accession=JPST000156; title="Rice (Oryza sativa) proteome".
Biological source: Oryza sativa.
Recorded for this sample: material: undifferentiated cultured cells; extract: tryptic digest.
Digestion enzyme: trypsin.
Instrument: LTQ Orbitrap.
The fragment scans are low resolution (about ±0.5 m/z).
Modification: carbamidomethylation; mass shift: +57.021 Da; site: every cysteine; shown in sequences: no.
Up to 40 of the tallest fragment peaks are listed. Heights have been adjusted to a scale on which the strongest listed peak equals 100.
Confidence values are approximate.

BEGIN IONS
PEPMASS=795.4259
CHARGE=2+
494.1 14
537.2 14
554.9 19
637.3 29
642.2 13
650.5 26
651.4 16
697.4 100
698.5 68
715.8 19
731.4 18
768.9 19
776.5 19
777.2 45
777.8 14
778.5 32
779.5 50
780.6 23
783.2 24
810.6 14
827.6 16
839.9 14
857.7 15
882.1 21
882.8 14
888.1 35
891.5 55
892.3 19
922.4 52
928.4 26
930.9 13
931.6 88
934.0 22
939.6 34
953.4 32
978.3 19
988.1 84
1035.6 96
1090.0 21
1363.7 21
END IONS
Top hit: LLNTLLEGVEMTEK (prob. 0.90)
Modifications: none
Theoretical neutral mass: 1588.8382 Da
Explained intensity: 27%
Bonds covered: 4 of 13
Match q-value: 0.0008
Source protein: GrpE protein homolog (Os08g0338700, B9G0F2)
Protein's organism: Oryza sativa
Order not shown by the fragments: N3-L5, E7-V9, E10-K14
Matched peaks: b5-18 at 537.2, y5 at 637.3, b6-18 at 650.5, b7-18 at 779.5, b7-18 13C at 780.6, y8 at 922.4, b9 at 953.4, y9 at 1035.6, y12 at 1363.7